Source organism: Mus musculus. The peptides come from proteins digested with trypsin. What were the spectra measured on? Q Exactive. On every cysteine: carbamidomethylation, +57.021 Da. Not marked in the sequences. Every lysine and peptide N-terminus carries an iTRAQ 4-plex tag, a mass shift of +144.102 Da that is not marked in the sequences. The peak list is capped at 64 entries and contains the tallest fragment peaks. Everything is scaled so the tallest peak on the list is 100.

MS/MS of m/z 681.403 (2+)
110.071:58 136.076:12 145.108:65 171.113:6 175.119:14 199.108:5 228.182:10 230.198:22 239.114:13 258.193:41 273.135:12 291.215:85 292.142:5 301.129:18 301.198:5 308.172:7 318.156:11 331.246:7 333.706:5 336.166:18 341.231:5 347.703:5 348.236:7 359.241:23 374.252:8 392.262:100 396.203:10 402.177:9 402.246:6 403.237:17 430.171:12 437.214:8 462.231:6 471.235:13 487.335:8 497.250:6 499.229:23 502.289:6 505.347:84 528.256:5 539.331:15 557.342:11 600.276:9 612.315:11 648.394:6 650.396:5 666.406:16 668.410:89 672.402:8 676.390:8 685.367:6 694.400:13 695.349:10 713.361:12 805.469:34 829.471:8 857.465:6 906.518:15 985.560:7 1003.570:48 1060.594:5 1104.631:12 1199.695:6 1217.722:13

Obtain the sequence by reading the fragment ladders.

Precursor m/z = 681.403, charge = 2+, neutral mass = 1360.791 Da.

The y series goes from the C-terminus, and its starting value is water plus a proton (19.018):
y1 291.215: +272.197 = K(+144.10)
y2 392.262: +101.047 = T
y3 505.347: +113.085 = L/I
y4 668.410: +163.063 = Y
y5 805.469: +137.059 = H
y6 906.518: +101.049 = T
y7 1003.570: +97.052 = P
Step from the final y ion to the whole peptide (MH+): 358.23 = a gap that fits L/I + T, after taking off the terminal +144.10 (order open)

b series (read from the N-terminus; start 1.007, a proton):
b1 258.193: +257.186 = L/I with the terminal +144.10
b2 359.241: +101.048 = T
b4 557.342: +198.101 = a gap that fits P + T (order open)
b5 694.400: +137.058 = H
b6 857.465: +163.065 = Y
Beyond the last b ion, up to the whole peptide (MH+, less water): 486.32 = a gap of unknown composition

The peptide that matches is LTPTHYLTK, with a calculated mass of 1360.796 Da. Telling L from I takes more than these masses.

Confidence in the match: confident
Annotation:
  392.262 y2
  668.410 y4
  291.215 y1
  505.347 y3
  145.108 cleaved tag
  110.071 imm(H)
  1003.570 y7
  258.193 b1
  805.469 y5
  499.229 int(PTHY)
  359.241 b2
  230.198 a1
  301.129 int(HY)
  336.166 int(PTH)
  403.237 y5 2+
  666.406 a5
  906.518 y6
  539.331 b4-H2O
  239.114 int(TH)
  694.400 b5
  273.135 int(HY-CO)
  713.361 int(PTHYLT)
  136.076 imm(Y)
  318.156 int(PTH-H2O)
  557.342 b4
  612.315 int(PTHYL)
  402.177 int(THY)
  672.402 prec-H2O 2+
  676.390 b5-H2O
  374.252 y2-H2O
  437.214 int(TPTH)
  829.471 a6
  487.335 y3-H2O
  985.560 y7-H2O
  331.246 a2
  502.289 y7 2+
  171.113 int(TP-CO)
  857.465 b6
  199.108 int(TP)
  341.231 b2-H2O
  347.703 b5 2+
  650.396 y4-H2O